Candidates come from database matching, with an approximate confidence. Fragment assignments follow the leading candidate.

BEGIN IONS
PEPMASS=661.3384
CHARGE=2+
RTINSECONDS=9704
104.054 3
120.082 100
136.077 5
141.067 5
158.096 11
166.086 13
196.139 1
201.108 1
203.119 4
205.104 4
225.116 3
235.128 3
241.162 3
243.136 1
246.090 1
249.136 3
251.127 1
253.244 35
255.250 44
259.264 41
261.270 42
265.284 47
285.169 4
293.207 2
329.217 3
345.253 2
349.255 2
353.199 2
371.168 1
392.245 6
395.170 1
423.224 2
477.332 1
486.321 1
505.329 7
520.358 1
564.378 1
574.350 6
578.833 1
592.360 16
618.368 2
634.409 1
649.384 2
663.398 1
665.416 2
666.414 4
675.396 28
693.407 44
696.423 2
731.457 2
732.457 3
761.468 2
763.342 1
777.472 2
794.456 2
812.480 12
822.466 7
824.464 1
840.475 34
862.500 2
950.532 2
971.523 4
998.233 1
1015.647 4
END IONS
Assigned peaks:
- 120.082: immonium F
- 693.407: b4
- 840.475: b5
- 675.396: b4-H2O
- 592.360: b3
- 166.086: y1
- 812.480: a5
- 505.329: b2
- 822.466: b5-H2O
- 574.350: b3-H2O
- 392.245: b1
- 971.523: b6
- 104.054: immonium M
- 665.416: a4
- 477.332: a2
- 246.090: int MN
Suggested sequence: (tmtpro)-SLSTFMNAF (99%)
Modifications: a TMTpro tag on the N-terminus; Elemental formula: C54[13C]7H93N11[15N]2O17S; Precursor mass error: -6.5 ppm; Backbone bonds with an ion: 7 of 8; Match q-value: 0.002; Termini: one end was not made by the enzyme; Order taken from the database: N7-A8

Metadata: organism=Cricetulus griseus. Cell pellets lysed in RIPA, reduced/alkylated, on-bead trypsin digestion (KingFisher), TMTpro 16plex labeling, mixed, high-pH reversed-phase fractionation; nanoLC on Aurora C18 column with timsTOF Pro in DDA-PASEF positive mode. The sample: run type: fraction series; strain: CHO-K1 GS; material: cells; extract: tryptic peptides, high pH reversed-phase fraction; fraction: fraction 4. Proteins were digested with trypsin. Measured on timsTOF Pro.